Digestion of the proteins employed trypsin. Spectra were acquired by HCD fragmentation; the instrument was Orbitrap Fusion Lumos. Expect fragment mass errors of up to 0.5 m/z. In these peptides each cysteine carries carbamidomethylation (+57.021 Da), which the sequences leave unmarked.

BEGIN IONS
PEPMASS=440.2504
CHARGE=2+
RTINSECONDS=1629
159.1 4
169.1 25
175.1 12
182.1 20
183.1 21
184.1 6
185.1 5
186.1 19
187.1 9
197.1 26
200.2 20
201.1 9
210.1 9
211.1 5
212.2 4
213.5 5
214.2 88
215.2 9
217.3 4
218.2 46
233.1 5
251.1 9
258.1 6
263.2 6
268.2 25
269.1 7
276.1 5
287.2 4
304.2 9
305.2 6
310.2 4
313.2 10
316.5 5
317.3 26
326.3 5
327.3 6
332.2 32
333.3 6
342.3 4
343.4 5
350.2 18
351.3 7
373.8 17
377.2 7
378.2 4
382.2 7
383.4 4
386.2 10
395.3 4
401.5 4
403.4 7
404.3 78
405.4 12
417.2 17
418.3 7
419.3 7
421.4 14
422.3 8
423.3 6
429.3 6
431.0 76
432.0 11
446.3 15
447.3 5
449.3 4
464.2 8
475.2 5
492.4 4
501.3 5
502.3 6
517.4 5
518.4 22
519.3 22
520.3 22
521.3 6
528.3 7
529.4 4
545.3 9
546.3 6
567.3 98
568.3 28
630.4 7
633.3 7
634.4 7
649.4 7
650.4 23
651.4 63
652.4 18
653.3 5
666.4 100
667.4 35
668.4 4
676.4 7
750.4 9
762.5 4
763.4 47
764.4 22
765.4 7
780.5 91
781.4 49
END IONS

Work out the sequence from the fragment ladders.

Converting the precursor at m/z 440.2504 (2+) to neutral mass gives 878.486 Da.

y series, C-terminal residue first, counted from water plus a proton (19.018):
y2 218.2: +199.2 = a gap (could be A + K/Q, in either order)
y3 317.3: +99.1 = V
y4 404.3: +87.0 = S
y5 567.3: +163.0 = Y
y6 666.4: +99.1 = V
y7 780.5: +114.1 = N
Beyond the last y ion, up to the whole peptide (MH+): 99.0 = V

Starting from a proton (1.007), the b series reads from the N-terminus:
b2 214.2: +213.2 = a gap (could be G + R, or N + V, in either order)
b3 313.2: +99.0 = V

Reading, N- to C-terminus: VNVYSV[gap 199.2] (unresolved stretches are given as masses).

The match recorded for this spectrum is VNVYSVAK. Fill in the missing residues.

199.2 Da is AK, whose residues add up to 199.132.
Total: 878.486 Da calculated, 878.486 Da from the precursor.

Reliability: very strong, 99%
Fragment ions: [(666.4, "y6"), (567.3, "y5"), (780.5, "y7"), (214.2, "b2"), (404.3, "y4"), (431.0, "precursor-H2O²⁺"), (781.4, "y7 isotope"), (218.2, "y2"), (667.4, "y6 isotope"), (568.3, "y5 isotope"), (197.1, "b2-NH3"), (317.3, "y3"), (200.2, "y2-H2O"), (186.1, "a2"), (405.4, "y4 isotope"), (313.2, "b3"), (386.2, "y4-H2O"), (545.3, "b5-H2O"), (649.4, "y6-NH3"), (762.5, "y7-H2O")]